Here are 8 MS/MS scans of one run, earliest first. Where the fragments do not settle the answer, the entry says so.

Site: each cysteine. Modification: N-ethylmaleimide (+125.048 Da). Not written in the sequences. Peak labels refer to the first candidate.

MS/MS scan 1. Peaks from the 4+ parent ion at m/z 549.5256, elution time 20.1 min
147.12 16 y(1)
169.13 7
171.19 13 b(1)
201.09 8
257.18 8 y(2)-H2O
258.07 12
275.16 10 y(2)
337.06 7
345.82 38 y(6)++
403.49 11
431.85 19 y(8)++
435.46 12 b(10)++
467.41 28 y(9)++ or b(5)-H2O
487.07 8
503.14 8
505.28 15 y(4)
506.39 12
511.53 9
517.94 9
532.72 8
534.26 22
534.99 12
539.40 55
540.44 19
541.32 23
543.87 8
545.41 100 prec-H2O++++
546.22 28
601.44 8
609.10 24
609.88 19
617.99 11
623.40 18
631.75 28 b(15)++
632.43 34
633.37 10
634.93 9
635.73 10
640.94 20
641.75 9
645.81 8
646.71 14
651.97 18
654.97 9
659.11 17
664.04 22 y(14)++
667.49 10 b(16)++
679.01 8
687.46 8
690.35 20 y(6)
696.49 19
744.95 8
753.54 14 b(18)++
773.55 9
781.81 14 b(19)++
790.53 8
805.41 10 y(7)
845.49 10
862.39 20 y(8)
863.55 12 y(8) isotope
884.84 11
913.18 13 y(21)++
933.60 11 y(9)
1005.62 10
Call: (ac)-KAEGGGGGGRPGAPAAGDGKTEQK
Reliability: 85%
Not ruled out: none
Formula: C89H147N31O34
Calculated monoisotopic mass: 2194.0727 Da
Mass error: +0.3 ppm
Share of listed intensity explained: 42%
Residues the ladder does not order: A2-E3, G4-R10, P11-A15, T21-E22

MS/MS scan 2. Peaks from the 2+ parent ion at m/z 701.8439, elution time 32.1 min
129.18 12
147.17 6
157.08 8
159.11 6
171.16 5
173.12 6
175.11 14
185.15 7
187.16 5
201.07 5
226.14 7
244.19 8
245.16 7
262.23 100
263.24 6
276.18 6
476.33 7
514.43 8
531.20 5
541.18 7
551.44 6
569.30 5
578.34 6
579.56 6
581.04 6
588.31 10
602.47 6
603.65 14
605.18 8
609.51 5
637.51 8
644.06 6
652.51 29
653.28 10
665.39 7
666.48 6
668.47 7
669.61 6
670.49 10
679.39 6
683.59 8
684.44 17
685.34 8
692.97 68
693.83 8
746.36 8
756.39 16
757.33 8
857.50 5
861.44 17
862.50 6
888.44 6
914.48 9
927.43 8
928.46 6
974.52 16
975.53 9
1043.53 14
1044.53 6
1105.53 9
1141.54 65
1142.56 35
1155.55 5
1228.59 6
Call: unknown

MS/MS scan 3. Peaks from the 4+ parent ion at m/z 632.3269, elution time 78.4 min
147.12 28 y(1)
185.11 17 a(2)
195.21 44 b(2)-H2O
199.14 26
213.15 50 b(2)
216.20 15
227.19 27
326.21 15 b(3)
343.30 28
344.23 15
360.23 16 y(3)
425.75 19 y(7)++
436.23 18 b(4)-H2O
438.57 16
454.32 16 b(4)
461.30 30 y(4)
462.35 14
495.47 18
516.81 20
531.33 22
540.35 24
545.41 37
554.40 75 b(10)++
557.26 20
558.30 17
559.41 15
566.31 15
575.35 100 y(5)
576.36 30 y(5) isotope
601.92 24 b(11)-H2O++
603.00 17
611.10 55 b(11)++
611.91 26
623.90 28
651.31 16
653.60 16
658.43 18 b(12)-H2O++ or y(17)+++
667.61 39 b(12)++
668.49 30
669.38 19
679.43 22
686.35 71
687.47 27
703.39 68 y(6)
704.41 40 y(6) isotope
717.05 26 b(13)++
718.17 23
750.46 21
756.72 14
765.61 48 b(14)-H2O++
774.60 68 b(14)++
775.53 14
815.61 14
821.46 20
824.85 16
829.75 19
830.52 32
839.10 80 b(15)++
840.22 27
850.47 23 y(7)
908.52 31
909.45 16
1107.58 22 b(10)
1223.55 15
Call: (ac)-LGIQTDDKGHIIVDEFQNTNVK
Reliability: 85%
Not ruled out: none
Formula: C110H176N30O38
Calculated monoisotopic mass: 2525.2762 Da
Mass error: +0.9 ppm
Share of listed intensity explained: 53%
Residues the ladder does not order: L1-G2, T5-H10, N20-V21

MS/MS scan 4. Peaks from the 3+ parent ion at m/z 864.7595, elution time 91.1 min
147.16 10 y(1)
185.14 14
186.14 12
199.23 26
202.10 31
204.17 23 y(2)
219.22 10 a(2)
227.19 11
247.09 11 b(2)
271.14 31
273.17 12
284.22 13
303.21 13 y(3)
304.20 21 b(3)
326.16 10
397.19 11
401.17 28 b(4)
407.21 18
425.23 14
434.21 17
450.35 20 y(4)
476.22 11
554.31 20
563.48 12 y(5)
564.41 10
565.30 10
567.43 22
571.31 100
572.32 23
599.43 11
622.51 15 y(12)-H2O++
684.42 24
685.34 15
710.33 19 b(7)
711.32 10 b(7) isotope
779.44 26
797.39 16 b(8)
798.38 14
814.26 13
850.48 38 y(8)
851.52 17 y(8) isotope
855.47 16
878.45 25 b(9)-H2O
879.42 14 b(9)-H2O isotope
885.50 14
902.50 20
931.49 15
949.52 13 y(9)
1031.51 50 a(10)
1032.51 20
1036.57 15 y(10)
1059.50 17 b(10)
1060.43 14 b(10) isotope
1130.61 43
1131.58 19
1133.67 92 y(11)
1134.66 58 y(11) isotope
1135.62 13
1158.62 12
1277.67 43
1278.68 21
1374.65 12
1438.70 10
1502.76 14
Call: (+26)-YGGPPPDSVYSGQQPSVGTEIFVGK
Reliability: 85%
Not ruled out: none
Calculated monoisotopic mass: 2591.2544 Da
Mass error: +0.9 ppm
Share of listed intensity explained: 42%
Residues the ladder does not order: Y1-G2, P5-D7, V9-Y10, S11-Q14, G18-E20

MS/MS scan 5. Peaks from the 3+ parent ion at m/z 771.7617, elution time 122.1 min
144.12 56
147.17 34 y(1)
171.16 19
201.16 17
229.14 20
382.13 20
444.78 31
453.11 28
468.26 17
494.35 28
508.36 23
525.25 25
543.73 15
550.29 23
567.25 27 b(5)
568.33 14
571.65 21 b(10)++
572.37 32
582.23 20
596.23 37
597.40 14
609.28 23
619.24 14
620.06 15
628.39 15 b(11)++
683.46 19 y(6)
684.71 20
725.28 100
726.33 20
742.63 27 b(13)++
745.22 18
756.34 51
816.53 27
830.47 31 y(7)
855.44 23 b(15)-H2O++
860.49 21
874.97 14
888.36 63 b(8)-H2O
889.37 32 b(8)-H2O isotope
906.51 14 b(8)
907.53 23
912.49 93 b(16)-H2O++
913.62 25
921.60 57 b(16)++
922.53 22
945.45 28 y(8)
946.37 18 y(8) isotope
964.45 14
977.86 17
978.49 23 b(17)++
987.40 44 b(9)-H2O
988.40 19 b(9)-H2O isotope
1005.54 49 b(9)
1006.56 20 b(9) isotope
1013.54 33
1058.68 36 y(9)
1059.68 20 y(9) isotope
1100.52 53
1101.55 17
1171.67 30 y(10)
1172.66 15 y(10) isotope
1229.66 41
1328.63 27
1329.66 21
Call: KGMLDPLEVHLLDFPNIVIK plus a sodium ion in place of a proton (+21.982 Da), site not determined
Reliability: 90%
Not ruled out: none

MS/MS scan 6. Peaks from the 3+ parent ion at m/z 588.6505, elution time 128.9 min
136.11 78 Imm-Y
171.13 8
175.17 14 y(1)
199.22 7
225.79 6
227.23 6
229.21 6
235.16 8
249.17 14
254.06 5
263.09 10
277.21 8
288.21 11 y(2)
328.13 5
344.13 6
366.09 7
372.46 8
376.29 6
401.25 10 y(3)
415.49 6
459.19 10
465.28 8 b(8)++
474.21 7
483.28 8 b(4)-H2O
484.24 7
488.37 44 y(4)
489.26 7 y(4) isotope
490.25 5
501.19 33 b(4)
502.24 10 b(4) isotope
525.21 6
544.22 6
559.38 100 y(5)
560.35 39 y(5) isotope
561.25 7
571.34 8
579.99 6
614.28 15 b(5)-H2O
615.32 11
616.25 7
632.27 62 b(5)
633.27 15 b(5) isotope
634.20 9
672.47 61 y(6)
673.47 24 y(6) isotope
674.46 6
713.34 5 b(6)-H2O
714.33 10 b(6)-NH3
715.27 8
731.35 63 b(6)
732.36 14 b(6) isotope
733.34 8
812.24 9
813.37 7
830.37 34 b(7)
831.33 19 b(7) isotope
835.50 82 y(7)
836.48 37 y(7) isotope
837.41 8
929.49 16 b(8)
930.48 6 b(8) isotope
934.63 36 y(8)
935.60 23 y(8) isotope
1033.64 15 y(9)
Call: (ac)-TNDQMVVVYLASLIR
Reliability: 40%
Not ruled out: none

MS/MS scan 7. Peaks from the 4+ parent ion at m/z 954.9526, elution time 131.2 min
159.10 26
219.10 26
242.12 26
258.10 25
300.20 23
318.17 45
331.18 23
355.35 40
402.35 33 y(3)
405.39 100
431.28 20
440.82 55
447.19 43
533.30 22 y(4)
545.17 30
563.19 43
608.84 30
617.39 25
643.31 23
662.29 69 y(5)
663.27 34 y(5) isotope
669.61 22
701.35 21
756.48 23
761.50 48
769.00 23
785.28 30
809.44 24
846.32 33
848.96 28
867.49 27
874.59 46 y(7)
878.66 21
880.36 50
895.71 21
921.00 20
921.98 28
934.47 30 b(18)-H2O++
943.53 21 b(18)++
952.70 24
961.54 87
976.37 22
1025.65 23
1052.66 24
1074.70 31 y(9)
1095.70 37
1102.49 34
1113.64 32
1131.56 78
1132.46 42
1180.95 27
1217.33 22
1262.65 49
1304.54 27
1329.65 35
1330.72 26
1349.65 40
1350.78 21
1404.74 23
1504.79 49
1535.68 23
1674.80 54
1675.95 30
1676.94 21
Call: CPDGGDNADSSNTALNMPVIPM(ox)NTIAEAVIEMINR isolated at M+2
Reliability: 25%
Not ruled out: CPDGGDNADSSNTALNM(ox)PVIPMNTIAEAVIEMINR isolated at M+2 (15%); CPDGGDN(deam)ADSSNTALNMPVIPM(ox)NTIAEAVIEMINR isolated at M+1 (10%)

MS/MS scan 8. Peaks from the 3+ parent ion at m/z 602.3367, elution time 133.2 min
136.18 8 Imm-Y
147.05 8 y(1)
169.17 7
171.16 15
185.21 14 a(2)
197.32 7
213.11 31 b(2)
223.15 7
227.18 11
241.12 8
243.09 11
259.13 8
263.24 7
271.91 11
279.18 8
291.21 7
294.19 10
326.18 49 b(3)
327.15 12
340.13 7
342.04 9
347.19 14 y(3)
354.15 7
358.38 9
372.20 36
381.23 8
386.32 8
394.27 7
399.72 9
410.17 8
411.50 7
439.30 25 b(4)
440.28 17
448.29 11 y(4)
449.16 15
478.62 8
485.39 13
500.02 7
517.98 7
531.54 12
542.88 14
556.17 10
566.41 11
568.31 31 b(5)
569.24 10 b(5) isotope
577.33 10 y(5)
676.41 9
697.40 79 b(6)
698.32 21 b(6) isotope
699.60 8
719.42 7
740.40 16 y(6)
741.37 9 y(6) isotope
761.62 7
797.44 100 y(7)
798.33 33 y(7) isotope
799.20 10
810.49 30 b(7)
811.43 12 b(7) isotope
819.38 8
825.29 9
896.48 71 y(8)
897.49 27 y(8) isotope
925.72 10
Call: (ac)-VAIIEELVVGYETSLK
Reliability: 90%
Not ruled out: none
Formula: C83H137N17O27
Calculated monoisotopic mass: 1803.9870 Da
Mass error: +0.7 ppm
Share of listed intensity explained: 59%
Residues the ladder does not order: V1-A2, S14-L15

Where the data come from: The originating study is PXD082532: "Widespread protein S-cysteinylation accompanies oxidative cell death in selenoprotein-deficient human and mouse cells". The study covers Homo sapiens and Mus musculus. Experimental condition: extract: in-gel tryptic digest. Proteolysis was carried out with trypsin. For these measurements the instrument was Orbitrap Fusion Lumos and fragmentation was done by HCD. MS2 resolution: low (0.5 m/z tolerance).